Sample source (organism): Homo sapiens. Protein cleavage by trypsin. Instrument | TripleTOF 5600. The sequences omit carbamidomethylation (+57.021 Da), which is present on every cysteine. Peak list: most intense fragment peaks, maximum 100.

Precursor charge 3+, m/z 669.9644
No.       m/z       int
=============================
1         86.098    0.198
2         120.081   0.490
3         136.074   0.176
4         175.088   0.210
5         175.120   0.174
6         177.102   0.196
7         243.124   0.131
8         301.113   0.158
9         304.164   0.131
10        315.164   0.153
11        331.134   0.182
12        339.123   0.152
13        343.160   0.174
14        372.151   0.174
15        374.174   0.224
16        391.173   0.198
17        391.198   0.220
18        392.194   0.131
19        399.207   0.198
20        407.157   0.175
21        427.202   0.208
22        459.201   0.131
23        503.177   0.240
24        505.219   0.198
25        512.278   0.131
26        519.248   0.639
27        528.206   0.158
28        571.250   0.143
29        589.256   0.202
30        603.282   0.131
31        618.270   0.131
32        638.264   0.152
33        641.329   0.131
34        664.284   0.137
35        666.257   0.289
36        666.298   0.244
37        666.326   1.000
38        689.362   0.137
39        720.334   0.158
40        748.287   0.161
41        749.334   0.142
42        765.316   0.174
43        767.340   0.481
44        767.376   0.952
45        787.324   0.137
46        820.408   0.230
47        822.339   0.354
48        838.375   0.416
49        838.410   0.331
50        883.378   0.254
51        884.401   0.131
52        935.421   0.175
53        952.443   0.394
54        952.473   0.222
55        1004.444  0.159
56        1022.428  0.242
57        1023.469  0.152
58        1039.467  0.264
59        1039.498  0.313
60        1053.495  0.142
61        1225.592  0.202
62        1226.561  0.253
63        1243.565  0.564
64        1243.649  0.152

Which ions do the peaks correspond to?
120.081 (Imm-F) | 136.074 (Imm-Y) | 175.088 (a2) | 175.120 (y1) | 301.113 (internal GNE) | 304.164 (y2) | 372.151 (internal AGNE) | 374.174 (y3-17) | 391.198 (y3) | 407.157 (internal NEY) | 519.248 (y4) | 638.264 (a6) | 664.284 (precursor-17^3) | 666.257 (b6) | 666.326 (y5) | 748.287 (b7-17) | 765.316 (b7) | 767.376 (y6) | 820.408 (y7-18) | 822.339 (b8) | 838.410 (y7) | 935.421 (y8-17) | 952.443 (y8) | 1004.444 (precursor^2) | 1039.467 (y9) | 1226.561 (y11-17) | 1243.565 (y11)

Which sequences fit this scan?
MAGNEYVGFSNATFQSER (very strong)

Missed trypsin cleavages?
Count: 0.

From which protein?
Glutaminase kidney isoform, mitochondrial (GLS, O94925), residues 365 to 382.

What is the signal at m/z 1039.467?
The peak at m/z 1039.467 comes from y9, that is, the last 9 residues (SNATFQSER), charge 1+.